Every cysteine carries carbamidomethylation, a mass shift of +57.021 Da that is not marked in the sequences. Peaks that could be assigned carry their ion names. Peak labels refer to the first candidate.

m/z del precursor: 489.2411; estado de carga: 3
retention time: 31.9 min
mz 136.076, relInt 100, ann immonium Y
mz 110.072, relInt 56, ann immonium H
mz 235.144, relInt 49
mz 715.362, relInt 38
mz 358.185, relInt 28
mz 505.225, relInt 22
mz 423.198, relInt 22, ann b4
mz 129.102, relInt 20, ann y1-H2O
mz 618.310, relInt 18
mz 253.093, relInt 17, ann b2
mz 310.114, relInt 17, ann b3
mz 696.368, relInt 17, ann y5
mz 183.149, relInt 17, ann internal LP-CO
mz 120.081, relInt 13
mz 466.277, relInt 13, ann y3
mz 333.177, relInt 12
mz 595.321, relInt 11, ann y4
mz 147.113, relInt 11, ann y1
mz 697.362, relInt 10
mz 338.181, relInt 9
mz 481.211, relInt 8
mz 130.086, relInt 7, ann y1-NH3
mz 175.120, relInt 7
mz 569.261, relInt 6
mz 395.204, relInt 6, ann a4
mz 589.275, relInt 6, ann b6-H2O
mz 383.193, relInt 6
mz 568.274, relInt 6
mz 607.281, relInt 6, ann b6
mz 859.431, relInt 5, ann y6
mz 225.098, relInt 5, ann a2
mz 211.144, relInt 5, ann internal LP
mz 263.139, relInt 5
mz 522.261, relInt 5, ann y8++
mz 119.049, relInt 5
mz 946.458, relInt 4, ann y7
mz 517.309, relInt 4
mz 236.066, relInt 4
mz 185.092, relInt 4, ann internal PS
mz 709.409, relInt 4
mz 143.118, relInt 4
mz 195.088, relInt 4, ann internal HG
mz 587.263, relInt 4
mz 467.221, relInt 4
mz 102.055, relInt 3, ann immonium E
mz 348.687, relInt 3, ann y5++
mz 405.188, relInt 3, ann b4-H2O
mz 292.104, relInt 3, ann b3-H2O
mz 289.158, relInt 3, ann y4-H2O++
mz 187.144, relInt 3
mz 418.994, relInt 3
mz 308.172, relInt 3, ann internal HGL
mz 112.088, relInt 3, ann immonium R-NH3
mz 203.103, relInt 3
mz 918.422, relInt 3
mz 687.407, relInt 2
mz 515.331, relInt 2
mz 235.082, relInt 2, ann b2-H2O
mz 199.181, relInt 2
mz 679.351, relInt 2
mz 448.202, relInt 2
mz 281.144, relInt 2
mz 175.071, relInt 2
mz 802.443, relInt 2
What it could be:
1. DHGLPSYTEYRK	confident
Chemical formula: C65H96N18O21 | Bond coverage: 9 of 11 | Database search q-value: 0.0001 | Species: Dreissena polymorpha | Observed mass: 1464.701 Da | Order not shown by the fragments: D1-H2, Y10-R11

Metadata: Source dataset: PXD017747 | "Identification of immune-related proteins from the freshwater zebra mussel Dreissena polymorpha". The sample material stems from Dreissena polymorpha. Enzyme used for proteolysis: trypsin. The instrument was Q Exactive HF.